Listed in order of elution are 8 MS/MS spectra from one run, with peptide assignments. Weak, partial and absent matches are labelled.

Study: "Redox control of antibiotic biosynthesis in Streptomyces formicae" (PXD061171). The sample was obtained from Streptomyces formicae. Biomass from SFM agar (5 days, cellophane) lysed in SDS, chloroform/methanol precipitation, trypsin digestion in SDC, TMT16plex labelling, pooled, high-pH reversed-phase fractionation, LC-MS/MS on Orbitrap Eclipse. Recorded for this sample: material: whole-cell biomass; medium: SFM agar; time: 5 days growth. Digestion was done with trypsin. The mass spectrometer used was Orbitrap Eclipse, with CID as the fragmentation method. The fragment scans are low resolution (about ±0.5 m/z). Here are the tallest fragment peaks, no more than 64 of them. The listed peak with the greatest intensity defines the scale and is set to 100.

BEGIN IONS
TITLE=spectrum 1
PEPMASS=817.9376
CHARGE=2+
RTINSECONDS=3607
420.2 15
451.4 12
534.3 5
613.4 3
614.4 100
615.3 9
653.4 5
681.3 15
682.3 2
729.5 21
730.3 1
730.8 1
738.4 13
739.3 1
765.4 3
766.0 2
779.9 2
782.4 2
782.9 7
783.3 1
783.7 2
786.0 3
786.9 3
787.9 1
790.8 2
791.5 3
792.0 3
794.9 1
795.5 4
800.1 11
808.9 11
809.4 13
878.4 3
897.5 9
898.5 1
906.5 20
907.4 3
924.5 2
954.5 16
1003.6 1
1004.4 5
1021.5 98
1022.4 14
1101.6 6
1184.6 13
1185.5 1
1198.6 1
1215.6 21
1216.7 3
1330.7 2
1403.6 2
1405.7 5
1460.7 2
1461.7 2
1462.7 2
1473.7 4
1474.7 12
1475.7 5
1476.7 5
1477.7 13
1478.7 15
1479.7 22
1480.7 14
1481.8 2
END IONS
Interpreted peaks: 614.4: y2 | 1021.5: b7 | 1215.6: y8 | 729.5: y3 | 906.5: b6 | 954.5: y6 | 420.2: b1 | 681.3: b3 | 1022.4: b7 13C | 1184.6: b8 | 738.4: b4 | 451.4: y1 | 808.9: precursor-H2O^2+ | 897.5: y5 | 615.3: y2 13C | 1101.6: y7 | 653.4: a3 | 534.3: b2 | 1004.4: b7-NH3 | 1216.7: y8 13C | 878.4: a6 | 907.4: b6 13C | 782.4: y4-H2O | 682.3: b3 13C | 1185.5: b8 13C | 739.3: b4 13C | 898.5: y5 13C | 730.3: y3 13C
Proposed sequence: [TMTpro]-DNFGPAN[Deamidated]YK[TMTpro] (prob. 0.99)
Protein's organism: Streptomyces formicae

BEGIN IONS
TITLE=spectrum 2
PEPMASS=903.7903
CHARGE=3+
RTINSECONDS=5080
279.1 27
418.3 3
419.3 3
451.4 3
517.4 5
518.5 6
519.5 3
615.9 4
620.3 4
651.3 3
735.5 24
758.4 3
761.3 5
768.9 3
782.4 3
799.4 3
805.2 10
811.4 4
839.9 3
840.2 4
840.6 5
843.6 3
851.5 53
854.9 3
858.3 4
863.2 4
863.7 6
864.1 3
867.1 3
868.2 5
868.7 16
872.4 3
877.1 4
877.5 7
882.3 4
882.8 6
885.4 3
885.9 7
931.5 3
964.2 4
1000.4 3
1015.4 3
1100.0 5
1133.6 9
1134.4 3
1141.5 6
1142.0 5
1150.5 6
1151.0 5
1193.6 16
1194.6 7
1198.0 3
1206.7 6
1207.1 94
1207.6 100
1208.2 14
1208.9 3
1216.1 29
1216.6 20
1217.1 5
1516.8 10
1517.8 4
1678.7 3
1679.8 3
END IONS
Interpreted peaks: 1207.6: b20-H2O^2+ | 1216.1: b20^2+ | 279.1: y2 | 735.5: b4 | 1193.6: y10 | 1516.8: b12 | 1133.6: b8 | 1194.6: y10 13C | 1100.0: b18-H2O^2+ | 517.4: b2-H2O | 1517.8: b12 13C | 931.5: b6 | 782.4: y7 | 1134.4: b8 13C
Proposed sequence: [TMTpro]-TETVPVSDPASQPQWTSTTLPY (prob. 0.90)
Protein's organism: Streptomyces formicae

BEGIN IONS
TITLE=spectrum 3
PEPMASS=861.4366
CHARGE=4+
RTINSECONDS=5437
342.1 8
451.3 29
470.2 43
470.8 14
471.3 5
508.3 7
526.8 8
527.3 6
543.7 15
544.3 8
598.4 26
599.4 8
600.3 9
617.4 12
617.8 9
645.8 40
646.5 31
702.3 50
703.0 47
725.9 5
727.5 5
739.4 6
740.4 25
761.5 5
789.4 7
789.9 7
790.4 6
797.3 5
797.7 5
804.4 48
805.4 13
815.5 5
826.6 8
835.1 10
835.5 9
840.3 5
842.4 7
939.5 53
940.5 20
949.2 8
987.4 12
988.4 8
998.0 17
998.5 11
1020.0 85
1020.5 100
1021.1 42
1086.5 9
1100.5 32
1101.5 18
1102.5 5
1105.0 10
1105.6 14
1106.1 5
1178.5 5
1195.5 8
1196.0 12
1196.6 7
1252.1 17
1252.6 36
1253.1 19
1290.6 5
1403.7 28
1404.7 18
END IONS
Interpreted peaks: 1020.5: y16^2+ | 939.5: y5 | 702.3: b12^2+ | 804.4: b5 | 470.2: y5^2+ | 645.8: b11^2+ | 1252.6: b23^2+ | 451.3: y1 | 1403.7: b12 | 598.4: y2 | 1404.7: b12 13C | 543.7: b9^2+ | 805.4: b5 13C | 617.4: b10^2+ | 1196.0: b22^2+ | 998.5: b8-NH3 | 1105.0: y18^2+ | 1086.5: b9 | 526.8: y6^2+ | 599.4: y2 13C | 544.3: b2-H2O | 842.4: y4 | 508.3: b8^2+ | 727.5: y3 | 1178.5: y19^2+ | 1290.6: b11
Proposed sequence: [TMTpro]-EQGGQPGGAFGLPGGQAGQDFELPDEFK[TMTpro] picked at isotope +1 (prob. 0.90)
Protein's organism: Streptomyces formicae

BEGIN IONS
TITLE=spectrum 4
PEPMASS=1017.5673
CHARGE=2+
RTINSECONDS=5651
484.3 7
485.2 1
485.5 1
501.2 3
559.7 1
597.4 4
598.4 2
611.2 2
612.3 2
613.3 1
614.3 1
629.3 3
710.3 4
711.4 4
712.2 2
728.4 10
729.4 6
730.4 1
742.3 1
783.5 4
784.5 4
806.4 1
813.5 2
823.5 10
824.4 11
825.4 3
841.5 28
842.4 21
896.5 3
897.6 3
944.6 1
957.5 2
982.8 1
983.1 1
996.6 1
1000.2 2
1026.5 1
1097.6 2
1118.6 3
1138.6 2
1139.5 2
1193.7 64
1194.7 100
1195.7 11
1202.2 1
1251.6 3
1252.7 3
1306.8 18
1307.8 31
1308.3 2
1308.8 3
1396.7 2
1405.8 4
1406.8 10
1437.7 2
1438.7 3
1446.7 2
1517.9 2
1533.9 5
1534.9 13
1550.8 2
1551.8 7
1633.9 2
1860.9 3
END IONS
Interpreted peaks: 1193.7: y11 | 841.5: b8 | 1306.8: y12 | 824.4: b8-NH3 | 728.4: b7 | 823.5: b8-H2O | 484.3: y4 | 729.4: b7 13C | 711.4: b7-NH3 | 710.3: b7-H2O | 597.4: y5 | 783.5: y7 | 1405.8: y13 | 825.4: b8-NH3 13C | 896.5: y8 | 1251.6: b12 | 501.2: b5 | 629.3: b6 | 1550.8: b15 | 612.3: b6-NH3 | 712.2: b7-NH3 13C | 813.5: a8 | 598.4: y5 13C | 611.2: b6-H2O | 1437.7: b14 | 1138.6: b11 | 485.2: y4 13C | 613.3: b6-NH3 13C
Proposed sequence: TGDQVQVIPAELGELPVLR (prob. 0.99)
Protein's organism: Streptomyces formicae

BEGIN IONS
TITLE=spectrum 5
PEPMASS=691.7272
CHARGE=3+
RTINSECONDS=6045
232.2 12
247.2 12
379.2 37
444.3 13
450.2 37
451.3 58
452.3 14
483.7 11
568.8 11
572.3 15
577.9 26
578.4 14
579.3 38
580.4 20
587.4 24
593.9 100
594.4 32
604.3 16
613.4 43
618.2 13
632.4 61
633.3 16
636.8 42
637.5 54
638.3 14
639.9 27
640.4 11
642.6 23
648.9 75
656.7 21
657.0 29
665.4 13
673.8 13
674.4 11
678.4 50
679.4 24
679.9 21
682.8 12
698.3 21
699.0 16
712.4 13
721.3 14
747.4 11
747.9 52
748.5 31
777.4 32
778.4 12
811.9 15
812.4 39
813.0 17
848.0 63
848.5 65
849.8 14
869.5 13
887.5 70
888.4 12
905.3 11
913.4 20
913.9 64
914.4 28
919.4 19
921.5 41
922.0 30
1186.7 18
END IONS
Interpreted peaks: 593.9: y12^2+ | 648.9: b11^2+ | 887.5: b6 | 848.5: y8 | 848.0: b15^2+ | 632.4: b3 | 747.9: b13^2+ | 678.4: y6 | 613.4: b10^2+ | 921.5: b16^2+ | 812.4: b14^2+ | 579.3: y5 | 450.2: y4 | 379.2: y3 | 777.4: y7 | 639.9: b11-H2O^2+ | 577.9: b9^2+ | 679.4: y6 13C | 698.3: b12^2+ | 919.4: y9 | 1186.7: y12 | 604.3: a3 or b10-H2O^2+ | 633.3: b3 13C | 721.3: y15^2+ | 869.5: b6-H2O | 888.4: b6 13C | 232.2: y2 | 778.4: y7 13C | 568.8: b9-H2O^2+
Proposed sequence: [TMTpro]-VVEPGTPGLAAVVEAFGR (prob. 0.99)
Protein's organism: Streptomyces formicae

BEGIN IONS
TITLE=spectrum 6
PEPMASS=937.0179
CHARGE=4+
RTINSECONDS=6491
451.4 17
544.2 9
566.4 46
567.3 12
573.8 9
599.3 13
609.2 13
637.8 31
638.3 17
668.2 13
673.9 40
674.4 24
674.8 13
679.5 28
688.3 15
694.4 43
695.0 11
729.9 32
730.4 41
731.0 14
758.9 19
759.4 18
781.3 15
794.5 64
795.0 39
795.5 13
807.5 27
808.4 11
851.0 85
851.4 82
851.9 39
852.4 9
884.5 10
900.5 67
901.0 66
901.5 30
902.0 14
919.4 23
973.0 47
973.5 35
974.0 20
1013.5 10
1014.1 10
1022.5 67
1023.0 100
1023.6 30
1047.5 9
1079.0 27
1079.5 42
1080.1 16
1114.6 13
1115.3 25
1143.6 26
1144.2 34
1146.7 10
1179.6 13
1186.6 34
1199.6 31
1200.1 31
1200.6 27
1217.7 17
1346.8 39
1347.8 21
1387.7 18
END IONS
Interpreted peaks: 851.0: y13^2+ or b14^2+ | 900.5: b15^2+ | 1022.5: y16^2+ or b17^2+ | 794.5: y12^2+ or b13^2+ | 973.0: y15^2+ | 566.4: y2 | 673.9: y9^2+ | 1346.8: y9 | 1200.1: b21^2+ | 679.5: y3 | 1079.0: y17^2+ or b18^2+ | 807.5: y4 | 1143.6: y18^2+ or b20^2+ | 1347.8: y9 13C | 758.9: y11^2+ | 1387.7: b11 | 1217.7: b9 | 451.4: y1 | 1114.6: b19^2+ | 1179.6: y19^2+ | 567.3: y2 13C | 808.4: y4 13C | 1146.7: b8 | 1013.5: b17-H2O^2+ or y16-H2O^2+ | 1047.5: b7
Proposed sequence: [TMTpro]-AATQEEIVAGLAEIVN[Deamidated]EIAGIPVEDVQLDK[TMTpro] picked at isotope +1 (prob. 0.55); alternatively [TMTpro]-AATQEEIVAGLAEIVNEIAGIPVEDVQ[Deamidated]LDK[TMTpro] picked at isotope +1 (prob. 0.35)
Protein's organism: Streptomyces formicae

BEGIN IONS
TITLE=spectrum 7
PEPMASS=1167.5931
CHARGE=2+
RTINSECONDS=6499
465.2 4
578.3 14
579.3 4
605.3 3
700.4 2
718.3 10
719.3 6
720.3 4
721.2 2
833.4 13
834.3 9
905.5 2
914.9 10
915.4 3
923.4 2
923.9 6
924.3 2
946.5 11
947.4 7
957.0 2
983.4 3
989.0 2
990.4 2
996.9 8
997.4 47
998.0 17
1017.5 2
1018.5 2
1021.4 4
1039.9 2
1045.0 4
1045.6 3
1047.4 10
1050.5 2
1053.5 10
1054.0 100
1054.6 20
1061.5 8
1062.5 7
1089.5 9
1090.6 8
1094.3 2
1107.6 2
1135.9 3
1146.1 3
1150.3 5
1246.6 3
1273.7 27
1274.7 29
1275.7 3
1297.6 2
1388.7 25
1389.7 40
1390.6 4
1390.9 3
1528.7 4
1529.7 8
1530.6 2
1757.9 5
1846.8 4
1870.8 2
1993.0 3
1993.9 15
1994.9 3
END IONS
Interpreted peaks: 1273.7: b10 | 1388.7: b11 | 578.3: b2 | 946.5: y9 | 1089.5: b8 | 1090.6: b8 13C | 947.4: y9 13C | 579.3: b2 13C | 465.2: b1 | 1993.0: b17
Proposed sequence: [TMTpro]-C[Carbamidomethyl]LPGGGGWALDPSDSAFLPL (prob. 0.90)
Protein's organism: Streptomyces formicae

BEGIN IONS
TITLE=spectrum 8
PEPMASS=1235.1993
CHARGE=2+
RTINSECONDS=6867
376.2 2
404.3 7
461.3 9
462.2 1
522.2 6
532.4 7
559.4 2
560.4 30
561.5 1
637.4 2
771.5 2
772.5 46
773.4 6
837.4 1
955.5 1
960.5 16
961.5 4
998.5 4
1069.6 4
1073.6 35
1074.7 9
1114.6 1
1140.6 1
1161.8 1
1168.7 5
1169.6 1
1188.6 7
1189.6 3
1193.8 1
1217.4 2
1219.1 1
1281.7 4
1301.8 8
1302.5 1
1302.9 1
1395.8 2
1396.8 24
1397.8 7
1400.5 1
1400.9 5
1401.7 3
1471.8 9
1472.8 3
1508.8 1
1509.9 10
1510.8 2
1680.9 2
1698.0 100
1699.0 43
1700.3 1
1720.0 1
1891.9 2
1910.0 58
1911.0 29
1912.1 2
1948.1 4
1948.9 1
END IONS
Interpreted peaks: 1698.0: y15 | 1910.0: y17 | 772.5: b5 | 1699.0: y15 13C | 1073.6: y9 | 560.4: b3 | 1911.0: y17 13C | 1396.8: b11 | 960.5: y8 | 1509.9: b12 | 1074.7: y9 13C | 461.3: b2 | 1471.8: y13 | 1301.8: y11 | 1397.8: b11 13C | 1188.6: y10 | 532.4: a3 | 404.3: b1 | 773.4: b5 13C | 522.2: y4 | 1168.7: b9 | 1400.9: y12 | 1281.7: b10 | 1948.1: b16 | 998.5: b7 | 1069.6: b8 | 961.5: y8 13C | 1472.8: y13 13C | 1189.6: y10 13C | 1401.7: y12 13C | 637.4: y5 | 1510.8: b12 13C | 376.2: a1 | 1169.6: b9 13C | 1948.9: b16 13C | 561.5: b3 13C | 1720.0: b14 | 462.2: b2 13C
Proposed sequence: [TMTpro]-VGVPDPEAVIDLPLIDLFSR (prob. 0.99)
Protein's organism: Streptomyces formicae